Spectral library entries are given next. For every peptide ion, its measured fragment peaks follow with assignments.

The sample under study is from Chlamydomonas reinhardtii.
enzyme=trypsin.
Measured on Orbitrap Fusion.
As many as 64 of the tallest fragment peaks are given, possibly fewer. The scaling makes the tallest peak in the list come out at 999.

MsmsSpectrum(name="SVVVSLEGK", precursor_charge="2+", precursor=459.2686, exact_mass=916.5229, msms={159.113: (999, "a2"), 200.139: 855, 690.357: 644, 187.144: 569, 731.428: (554, "y7"), 533.292: (483, "y5"), 702.345: 399, 187.107: (354, "b2"), 632.361: (331, "y6"), 619.318: 235, 143.118: 234, 149.045: 215, 221.084: 212, 411.204: 192, 204.134: (187, "y2"), 286.176: (169, "b3"), 326.182: 145, 228.134: 140, 795.029: 137, 471.292: 137, 315.166: (135, "y3-H2O"), 129.102: (134, "y1-H2O"), 664.325: 134, 429.950: 133, 689.485: 132, 326.608: 132, 136.076: 131, 147.113: (130, "y1"), 474.289: 129, 333.176: (127, "y3"), 647.722: 127, 347.059: 127, 511.857: 126, 175.119: 125, 239.446: 125, 746.407: 124, 655.628: 123, 274.683: 123, 424.647: 123, 477.504: 123, 369.651: 122, 544.002: 122, 294.959: 121, 452.690: 121, 329.375: 121, 585.484: 121, 199.547: 120, 574.703: 120, 344.840: 119, 834.548: 119, 374.758: 119, 424.143: 118, 645.723: 118, 541.254: 118, 385.182: 118, 185.286: 117, 410.563: 117, 426.650: 117, 894.874: 117, 364.388: 117, 161.098: 117, 556.794: 116, 604.453: 115, 535.870: 114})
Estimated confidence: secure, 99%

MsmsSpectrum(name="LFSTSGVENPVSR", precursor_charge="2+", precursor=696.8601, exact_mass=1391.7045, msms={1132.558: (999, "y11"), 944.479: (889, "y9"), 233.164: (783, "a2"), 857.446: (616, "y8"), 120.081: (452, "imm(F)"), 701.357: (413, "y6"), 261.159: (286, "b2"), 572.315: (285, "y5"), 1045.527: (281, "y10"), 458.272: (243, "y4"), 934.469: 176, 152.057: 172, 150.788: 170, 616.993: 169, 557.777: (157, "y11-H2O++"), 150.801: 157, 269.836: 156, 1388.251: 155, 681.321: 155, 341.490: 152, 348.191: (150, "b3"), 1360.548: 143, 569.731: 143, 1321.006: 141, 150.776: 141, 352.508: 140, 1228.218: 140, 1261.079: 139, 629.011: 139, 681.359: 137, 742.998: 137, 722.966: 137, 764.694: 137, 660.725: 137, 767.378: 136, 822.720: 136, 339.551: 135, 862.667: 134, 261.531: 133, 567.851: 132, 683.743: 131, 1225.331: 131, 150.796: 131, 688.649: 130, 262.150: (130, "y2"), 1284.018: 130, 1205.921: 130, 1315.817: 130, 320.930: 129, 427.710: 129, 574.395: 129, 1359.288: 129, 1281.364: 129, 583.529: 128, 280.760: 128, 1299.067: 127, 527.440: 127, 388.253: 127, 649.335: 126, 847.569: 126, 313.846: 126, 502.510: 126, 440.408: 125, 1340.583: 125})
Estimated confidence: secure, 99%